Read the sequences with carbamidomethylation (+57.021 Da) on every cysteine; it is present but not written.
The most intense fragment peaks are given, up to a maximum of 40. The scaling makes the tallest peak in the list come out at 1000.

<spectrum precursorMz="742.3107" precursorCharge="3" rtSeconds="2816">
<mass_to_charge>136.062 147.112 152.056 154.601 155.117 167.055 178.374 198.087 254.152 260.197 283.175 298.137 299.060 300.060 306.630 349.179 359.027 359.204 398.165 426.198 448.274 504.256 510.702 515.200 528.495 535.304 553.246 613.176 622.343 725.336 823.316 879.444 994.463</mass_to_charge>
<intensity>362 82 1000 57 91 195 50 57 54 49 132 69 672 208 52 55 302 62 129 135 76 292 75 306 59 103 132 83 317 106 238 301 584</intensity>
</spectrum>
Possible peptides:
- DCRT(ph)PLGAS(ph)LDEQSSSTLK [0.99]
PTMs: phosphorylation on T4 and phosphorylation on S9 | Chemical formula: C83H143N25O40P2S | Calculated monoisotopic mass: 2223.9120 Da | Precursor error: -0.8 ppm | Bonds covered: 9 of 18 | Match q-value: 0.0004 | Taxon: Homo sapiens | Measured neutral mass: 2223.910 Da
Annotated peaks:
y1: 147.112
y2: 260.197
b5-H3PO4++: 306.630
y4: 448.274
b9-H3PO4++: 510.702
b4-H3PO4: 515.200
y5: 535.304
b4: 613.176
y6: 622.343
b6-H3PO4: 725.336
b6: 823.316
y8: 879.444
y9: 994.463

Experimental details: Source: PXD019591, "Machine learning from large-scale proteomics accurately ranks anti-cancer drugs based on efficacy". Sample organism: Homo sapiens. Sample conditions: material: cancer cell line. enzyme=trypsin. Analysis was carried out on Q Exactive Plus.